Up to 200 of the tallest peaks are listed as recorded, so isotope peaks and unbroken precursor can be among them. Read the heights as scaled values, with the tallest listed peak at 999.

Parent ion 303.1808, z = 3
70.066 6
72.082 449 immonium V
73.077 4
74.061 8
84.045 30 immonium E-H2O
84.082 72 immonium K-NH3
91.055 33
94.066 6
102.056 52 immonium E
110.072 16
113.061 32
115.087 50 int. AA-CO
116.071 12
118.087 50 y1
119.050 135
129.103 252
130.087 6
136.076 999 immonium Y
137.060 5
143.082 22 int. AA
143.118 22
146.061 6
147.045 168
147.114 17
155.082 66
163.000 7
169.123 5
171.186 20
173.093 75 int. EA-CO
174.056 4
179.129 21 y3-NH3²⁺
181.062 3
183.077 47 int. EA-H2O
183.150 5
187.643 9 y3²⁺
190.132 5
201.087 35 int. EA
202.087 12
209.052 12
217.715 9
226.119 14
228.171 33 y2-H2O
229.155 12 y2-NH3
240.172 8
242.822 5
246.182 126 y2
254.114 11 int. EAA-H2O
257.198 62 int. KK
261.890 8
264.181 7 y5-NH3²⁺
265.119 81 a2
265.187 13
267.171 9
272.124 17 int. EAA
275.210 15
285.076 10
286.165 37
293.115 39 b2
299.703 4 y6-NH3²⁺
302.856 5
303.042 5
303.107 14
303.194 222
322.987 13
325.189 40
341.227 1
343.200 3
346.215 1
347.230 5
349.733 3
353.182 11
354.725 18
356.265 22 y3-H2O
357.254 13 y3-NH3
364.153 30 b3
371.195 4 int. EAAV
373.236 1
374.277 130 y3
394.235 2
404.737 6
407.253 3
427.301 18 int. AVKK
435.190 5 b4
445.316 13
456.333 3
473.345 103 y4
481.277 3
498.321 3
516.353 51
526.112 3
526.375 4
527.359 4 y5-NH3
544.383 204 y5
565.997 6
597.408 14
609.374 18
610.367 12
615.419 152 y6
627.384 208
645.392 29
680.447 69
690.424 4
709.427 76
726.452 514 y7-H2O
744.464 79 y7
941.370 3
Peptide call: YEAAVKKV
Est. probability: 0.99
PTMs: none
Molecular formula: C42H70N10O12
Calculated monoisotopic mass: 906.5175 Da
Share of listed intensity explained: 66%
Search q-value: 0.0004
Taxon: Homo sapiens

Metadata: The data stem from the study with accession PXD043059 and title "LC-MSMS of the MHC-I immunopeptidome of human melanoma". The analysed material came from Homo sapiens. Experimental condition: extract: MHC class I immunoprecipitated peptides. No protease digestion was performed before the peptides were measured. Analysis was carried out on orbitrap.